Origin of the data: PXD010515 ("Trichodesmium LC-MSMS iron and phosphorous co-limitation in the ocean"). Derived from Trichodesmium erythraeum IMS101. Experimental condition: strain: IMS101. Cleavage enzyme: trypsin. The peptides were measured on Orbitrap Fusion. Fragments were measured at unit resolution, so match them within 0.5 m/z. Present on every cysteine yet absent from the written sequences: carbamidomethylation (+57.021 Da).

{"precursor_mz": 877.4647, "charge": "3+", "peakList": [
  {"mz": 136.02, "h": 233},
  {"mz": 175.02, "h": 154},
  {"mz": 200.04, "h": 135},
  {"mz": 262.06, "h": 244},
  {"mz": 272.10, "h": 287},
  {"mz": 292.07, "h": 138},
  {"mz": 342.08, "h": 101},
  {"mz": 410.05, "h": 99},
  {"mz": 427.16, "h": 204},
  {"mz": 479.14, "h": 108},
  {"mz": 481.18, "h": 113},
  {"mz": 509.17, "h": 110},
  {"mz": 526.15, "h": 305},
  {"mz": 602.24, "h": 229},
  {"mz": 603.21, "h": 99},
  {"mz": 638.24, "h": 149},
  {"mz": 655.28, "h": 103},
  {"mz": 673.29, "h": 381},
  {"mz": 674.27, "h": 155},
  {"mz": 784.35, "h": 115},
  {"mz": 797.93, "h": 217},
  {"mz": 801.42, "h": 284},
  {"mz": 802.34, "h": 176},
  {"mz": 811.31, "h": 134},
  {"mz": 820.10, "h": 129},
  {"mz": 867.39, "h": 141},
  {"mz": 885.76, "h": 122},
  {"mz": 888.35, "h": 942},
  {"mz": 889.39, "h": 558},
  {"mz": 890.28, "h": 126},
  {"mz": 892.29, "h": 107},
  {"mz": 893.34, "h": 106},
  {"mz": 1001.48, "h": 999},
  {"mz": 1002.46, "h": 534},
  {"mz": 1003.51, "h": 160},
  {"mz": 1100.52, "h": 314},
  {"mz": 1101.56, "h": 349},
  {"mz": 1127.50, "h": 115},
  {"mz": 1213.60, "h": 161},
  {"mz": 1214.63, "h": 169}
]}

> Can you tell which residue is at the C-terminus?
Arginine, symbol R.

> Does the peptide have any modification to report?
The answer is no.

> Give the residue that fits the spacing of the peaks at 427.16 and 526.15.
The two peaks differ by 98.99; this matches valine (V), residue mass 99.07.

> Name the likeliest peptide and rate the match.
ALQNVEGVEGEYQLVISQANLISR [very high, 99%]

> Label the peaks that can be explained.
136.02: imm(Y) | 175.02: y1 | 262.06: y2 | 410.05: b4-NH3 | 427.16: b4 | 509.17: b5-NH3 | 526.15: b5 | 602.24: y5 | 603.21: y5 isotope | 638.24: b6-NH3 | 655.28: b6 | 673.29: y6 | 674.27: y6 isotope | 784.35: y7-NH3 | 801.42: y7 | 802.34: y7 isotope | 811.31: b8 | 888.35: y8 | 889.39: y8 isotope | 1001.48: y9 | 1002.46: y9 isotope | 1100.52: y10 | 1213.60: y11 | 1214.63: y22-H2O(2+)

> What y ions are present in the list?
y1, y2, y5, y6, y7, y8, y9, y10 and y11.

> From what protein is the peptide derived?
Peptidase S8 and S53, subtilisin, kexin, sedolisin (Tery_4393, Q10WJ3), residues 533 to 556.

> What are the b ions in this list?
b4, b5, b6 and b8.

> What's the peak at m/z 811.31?
The peak at m/z 811.31 is the ion b8, which here means the first 8 residues (ALQNVEGV), charge 1+.